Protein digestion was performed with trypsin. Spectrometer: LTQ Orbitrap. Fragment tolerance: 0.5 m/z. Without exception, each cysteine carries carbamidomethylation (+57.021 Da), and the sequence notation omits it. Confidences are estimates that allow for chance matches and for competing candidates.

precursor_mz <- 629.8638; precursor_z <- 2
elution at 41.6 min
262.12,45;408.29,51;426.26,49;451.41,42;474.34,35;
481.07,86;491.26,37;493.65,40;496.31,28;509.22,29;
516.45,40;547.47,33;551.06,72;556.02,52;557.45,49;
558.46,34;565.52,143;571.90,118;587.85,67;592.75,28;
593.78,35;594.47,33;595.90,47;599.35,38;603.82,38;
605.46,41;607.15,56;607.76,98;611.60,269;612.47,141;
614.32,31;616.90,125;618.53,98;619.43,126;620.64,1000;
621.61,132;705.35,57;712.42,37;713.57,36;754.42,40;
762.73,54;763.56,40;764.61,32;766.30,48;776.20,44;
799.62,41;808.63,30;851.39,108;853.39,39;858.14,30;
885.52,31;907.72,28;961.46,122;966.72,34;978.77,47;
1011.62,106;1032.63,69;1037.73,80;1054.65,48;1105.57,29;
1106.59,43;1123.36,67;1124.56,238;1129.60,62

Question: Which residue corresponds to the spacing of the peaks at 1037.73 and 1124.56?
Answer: It works out to 86.83, which fits serine (S) (residue mass 87.03).

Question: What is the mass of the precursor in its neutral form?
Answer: Take the m/z, subtract 1.00728, multiply what remains by 2, and you get 1257.713 Da.

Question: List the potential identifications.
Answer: K[Label:13C(6)]SADTLWGIQK[Label:13C(6)]
Confidence: 99%

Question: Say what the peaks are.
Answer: 408.29 (b4); 451.41 (y4); 491.26 (b5-H2O); 509.22 (b5); 619.43 (y5-H2O); 620.64 (prec-H2O++); 851.39 (y7); 961.46 (b9-NH3); 1037.73 (y9); 1124.56 (y10)

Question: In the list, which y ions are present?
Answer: y4, y7, y9 and y10.

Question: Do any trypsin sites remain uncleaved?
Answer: No site was missed.

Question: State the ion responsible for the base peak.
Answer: mz=620.64; ion=prec-H2O++; description=the whole peptide after loss of water